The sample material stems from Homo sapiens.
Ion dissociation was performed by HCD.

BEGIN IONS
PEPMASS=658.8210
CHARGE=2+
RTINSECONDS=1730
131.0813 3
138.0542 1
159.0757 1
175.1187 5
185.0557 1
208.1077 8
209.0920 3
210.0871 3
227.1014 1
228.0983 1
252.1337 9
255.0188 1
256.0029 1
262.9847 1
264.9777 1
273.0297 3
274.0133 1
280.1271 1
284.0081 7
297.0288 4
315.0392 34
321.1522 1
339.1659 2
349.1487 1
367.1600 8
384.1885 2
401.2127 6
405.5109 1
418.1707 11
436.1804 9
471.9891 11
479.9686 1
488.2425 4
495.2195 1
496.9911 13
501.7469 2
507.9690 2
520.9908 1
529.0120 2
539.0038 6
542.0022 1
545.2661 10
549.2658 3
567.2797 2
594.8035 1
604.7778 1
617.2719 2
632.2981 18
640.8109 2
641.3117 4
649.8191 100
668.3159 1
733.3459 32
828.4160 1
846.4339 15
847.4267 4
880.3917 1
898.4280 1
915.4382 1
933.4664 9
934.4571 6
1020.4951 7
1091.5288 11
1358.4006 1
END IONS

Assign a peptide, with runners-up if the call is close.
QPASSLTSGSPER
Reliability: firm, 99%
Could also be: nothing close

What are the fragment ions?
AS-CO internal (131.0813), AS internal (159.0757), y1 (175.1187), b2-H2O (208.1077), b2-NH3 (209.0920), PE internal (227.1014), b3-NH3 (280.1271), b4-NH3 (367.1600), b4 (384.1885), y3 (401.2127), y4 (488.2425), y10-H2O++ (501.7469), y5 (545.2661), b6-NH3 (567.2797), y12++ (594.8035), y6 (632.2981), precursor-H2O++ (649.8191), b7-NH3 (668.3159), y7 (733.3459), y8-H2O (828.4160), y8 (846.4339), b10-H2O (898.4280), y9-H2O (915.4382), y9 (933.4664), y10 (1020.4951), y11 (1091.5288)

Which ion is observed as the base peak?
m/z 649.8191, ion precursor-H2O++, the whole peptide after loss of water.